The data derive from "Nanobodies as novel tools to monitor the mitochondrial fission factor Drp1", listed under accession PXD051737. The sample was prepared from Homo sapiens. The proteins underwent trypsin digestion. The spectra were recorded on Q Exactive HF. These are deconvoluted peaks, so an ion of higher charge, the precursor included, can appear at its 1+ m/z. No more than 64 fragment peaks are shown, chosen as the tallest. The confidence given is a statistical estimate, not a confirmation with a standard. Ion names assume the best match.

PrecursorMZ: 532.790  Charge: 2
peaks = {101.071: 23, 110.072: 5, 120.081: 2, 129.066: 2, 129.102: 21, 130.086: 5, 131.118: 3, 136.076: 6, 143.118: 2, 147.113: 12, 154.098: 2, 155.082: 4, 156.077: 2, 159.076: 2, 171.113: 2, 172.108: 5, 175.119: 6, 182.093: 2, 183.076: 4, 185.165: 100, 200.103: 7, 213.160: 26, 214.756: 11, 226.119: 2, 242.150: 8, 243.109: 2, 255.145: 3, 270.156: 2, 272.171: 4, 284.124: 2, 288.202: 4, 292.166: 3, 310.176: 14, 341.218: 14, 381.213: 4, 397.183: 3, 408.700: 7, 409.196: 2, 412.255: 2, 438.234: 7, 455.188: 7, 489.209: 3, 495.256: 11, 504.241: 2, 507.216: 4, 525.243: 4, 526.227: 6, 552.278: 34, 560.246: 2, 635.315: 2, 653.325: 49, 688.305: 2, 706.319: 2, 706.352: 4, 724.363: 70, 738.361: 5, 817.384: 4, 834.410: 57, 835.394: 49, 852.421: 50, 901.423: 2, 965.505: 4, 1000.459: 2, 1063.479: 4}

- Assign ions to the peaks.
  147.113  y1+ +K
310.176  y2+ +Y
381.213  y3+ +A
438.234  y4+ +G
495.256  y5+ +G
552.278  y6+ +G
653.325  y7+ +T
724.363  y8+ +A
852.421  y9+ +Q
965.505  y10+ +I
213.160  b2+ +VI
341.218  b3+ +Q
412.255  b4+ +A
129.102  y1-H2O+
130.086  y1-NH3+
292.166  y2-H2O+
635.315  y7-H2O+
706.352  y8-H2O+
834.410  y9-H2O+
835.394  y9-NH3+
185.165  a2+
129.066  internal-GA
159.076  internal-TG
172.108  internal-QA-CO
200.103  internal-QA
242.150  internal-IQ
243.109  internal-GGGA
101.071  Imm-Q
136.076  Imm-Y

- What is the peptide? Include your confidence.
  #1 VIQATGGGAYK [very strong, 99%]

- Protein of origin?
  4'-phosphopantetheine phosphatase (PANK4, Q9NVE7), residues 119 to 129.